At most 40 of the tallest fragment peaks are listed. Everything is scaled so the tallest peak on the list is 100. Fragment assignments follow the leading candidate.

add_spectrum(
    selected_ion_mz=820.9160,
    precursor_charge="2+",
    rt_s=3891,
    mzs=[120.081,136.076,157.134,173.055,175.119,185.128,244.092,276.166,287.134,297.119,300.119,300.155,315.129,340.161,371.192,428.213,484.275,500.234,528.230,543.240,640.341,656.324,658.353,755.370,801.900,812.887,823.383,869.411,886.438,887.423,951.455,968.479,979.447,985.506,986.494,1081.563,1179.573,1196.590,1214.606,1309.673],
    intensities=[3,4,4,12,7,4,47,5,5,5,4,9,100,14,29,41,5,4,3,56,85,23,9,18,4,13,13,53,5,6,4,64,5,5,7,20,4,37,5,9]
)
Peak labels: int(AL-CO) (157.134), b(1) (173.055), y(1) (175.119), int(AL) (185.128), b(2) (244.092), y(2) (276.166), a(3) (287.134), b(3)-H2O (297.119), int(ALD) (300.155), b(3) (315.129), int(AALD) (371.192), b(4) (428.213), b(5) (543.240), y(6)-NH3 (640.341), b(6) (656.324), y(7)-NH3 (755.370), y(8)-NH3 (869.411), y(8) (886.438), y(9)-NH3 (968.479), y(9) (985.506), y(10)-NH3 (1081.563), y(11)-NH3 (1196.590), y(12)-NH3 (1309.673)
Proposed peptides: {"[Carbamyl]-EAALDIVNDPNGITR": "90%"}
PTMs: carbamylation on the N-terminus | Calculated monoisotopic mass: 1639.8166 Da | Cleavages seen: 9 of 14 | Protein: C-phycocyanin beta subunit (cpcB, Q54714) | Protein's organism: Synechocystis sp.

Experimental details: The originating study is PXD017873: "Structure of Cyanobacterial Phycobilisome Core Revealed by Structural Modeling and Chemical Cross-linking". Biological source: Synechocystis sp. PCC 6803 substr. GT-S. Conditions of this sample: treatment: BS3 chemical cross-linking. Digestion was done with trypsin. Source instrument: Q Exactive HF.